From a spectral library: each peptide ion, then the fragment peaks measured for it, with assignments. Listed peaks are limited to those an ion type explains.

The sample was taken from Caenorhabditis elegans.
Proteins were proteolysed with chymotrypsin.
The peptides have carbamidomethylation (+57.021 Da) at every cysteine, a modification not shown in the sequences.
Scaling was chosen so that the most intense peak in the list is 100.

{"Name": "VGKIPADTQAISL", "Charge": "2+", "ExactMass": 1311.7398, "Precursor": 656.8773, "data": [[981.538, 100, "b10"], [219.134, 90, "y2"], [398.277, 88, "b4"], [584.269, 71, "internal PADTQA"], [129.102, 66, "a2"], [201.124, 48, "y2-H2O"], [513.231, 36, "internal PADTQ"], [285.192, 35, "b3"], [186.124, 31, "internal GK"], [455.754, 28, "b9^2"], [681.393, 22, "b7"], [132.102, 22, "y1"], [892.491, 20, "b9-H2O"], [284.124, 20, "internal PAD"], [910.494, 19, "b9"], [382.719, 18, "b8-H2O^2"], [416.178, 17, "internal ADTQ"], [380.267, 16, "b4-H2O"], [782.443, 14, "b8"], [301.151, 14, "internal TQA"], [385.173, 14, "internal PADT"], [963.532, 14, "b10-H2O"], [953.543, 12, "a10"], [169.097, 10, "internal PA"], [764.434, 10, "b8-H2O"], [370.282, 10, "a4"], [157.134, 8, "internal AI-CO"], [566.368, 8, "b6"], [185.128, 7, "internal AI"], [345.141, 7, "internal DTQ"], [1094.623, 6, "b11"]]}
Probability: 0.99

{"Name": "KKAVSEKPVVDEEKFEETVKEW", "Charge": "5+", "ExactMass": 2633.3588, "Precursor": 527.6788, "data": [[462.236, 100, "y3"], [240.134, 74, "internal EK-H2O"], [316.130, 66, "y2-H2O"], [967.596, 55, "b9"], [169.134, 43, "internal PV-CO"], [561.304, 42, "y4"], [771.473, 38, "b7"], [643.378, 37, "b6"], [939.601, 37, "a9"], [159.092, 34, "immonium W"], [205.097, 31, "y1"], [197.129, 28, "internal PV"], [217.082, 26, "internal SE"], [950.570, 25, "b9-NH3"], [1439.776, 25, "b13"], [1181.691, 25, "b11"], [662.351, 24, "y5"], [458.263, 24, "internal ETVK"], [258.145, 23, "internal EK"], [1038.670, 23, "a10"], [245.077, 22, "internal DE"], [427.304, 21, "b4"], [1568.714, 20, "y12"], [257.198, 19, "b2"], [228.171, 18, "internal VK"], [240.171, 17, "b2-NH3"], [357.214, 17, "internal VKE"], [1066.666, 17, "b10"], [277.119, 16, "internal FE"], [334.140, 15, "y2"], [411.225, 15, "internal PVVD"], [754.448, 15, "b7-NH3"], [249.124, 13, "internal FE-CO"], [920.442, 13, "y7"], [773.384, 13, "y6-H2O"], [171.113, 12, "internal AV"], [1067.506, 12, "y8"], [311.208, 12, "b3-NH3"], [626.352, 12, "b6-NH3"]]}
Probability: 0.99

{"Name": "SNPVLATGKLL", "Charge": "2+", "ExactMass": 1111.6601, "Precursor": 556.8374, "data": [[715.471, 100, "y7"], [202.083, 94, "b2"], [584.377, 76, "y6-H2O"], [911.593, 70, "y9"], [602.387, 55, "y6"], [531.351, 46, "y5"], [299.136, 44, "b3"], [287.172, 38, "internal TGK"], [310.213, 38, "internal PVL"], [400.256, 34, "internal TGKL"], [430.303, 32, "y4"], [358.209, 29, "internal ATGK"], [245.186, 25, "y2"], [370.209, 24, "a4"], [185.056, 23, "b2-NH3"], [381.177, 23, "b4-NH3"], [132.102, 21, "y1"], [814.542, 21, "y8"], [398.204, 20, "b4"], [373.282, 19, "y3"], [282.109, 14, "b3-NH3"], [299.208, 12, "internal GKL"], [271.141, 11, "a3"], [539.319, 11, "internal PVLATG"], [482.298, 11, "internal PVLAT"], [697.462, 10, "y7-H2O"], [494.261, 10, "b5-NH3"]]}
Probability: 0.99

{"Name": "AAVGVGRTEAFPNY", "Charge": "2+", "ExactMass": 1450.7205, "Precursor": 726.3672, "data": [[1031.563, 100, "a11"], [1059.558, 56, "b11"], [212.103, 49, "internal PN"], [393.178, 46, "y3"], [912.491, 32, "b10"], [841.454, 26, "b9"], [296.125, 20, "y2"], [376.151, 17, "y3-NH3"], [279.098, 12, "y2-NH3"], [330.146, 12, "internal EAF-H2O"], [136.076, 11, "immonium Y"], [1054.497, 11, "y9"], [884.497, 11, "a10"], [1210.586, 10, "y11"], [299.172, 9, "b4"], [184.108, 9, "internal PN-CO"], [813.459, 7, "a9"], [143.082, 5, "b2"], [611.364, 5, "b7"], [182.081, 4, "y1"], [540.246, 4, "y4"], [228.135, 3, "internal AVG"], [242.150, 3, "b3"], [245.129, 3, "internal FP"], [1153.564, 2, "y10"], [370.246, 2, "a5"], [375.167, 2, "y3-H2O"], [271.177, 2, "a4"], [398.241, 2, "b5"], [1270.657, 2, "b13"], [278.114, 2, "y2-H2O"], [217.134, 2, "internal FP-CO"], [1193.563, 2, "y11-NH3"], [348.156, 2, "internal EAF"], [1309.656, 2, "y12"], [895.467, 2, "b10-NH3"]]}
Probability: 0.99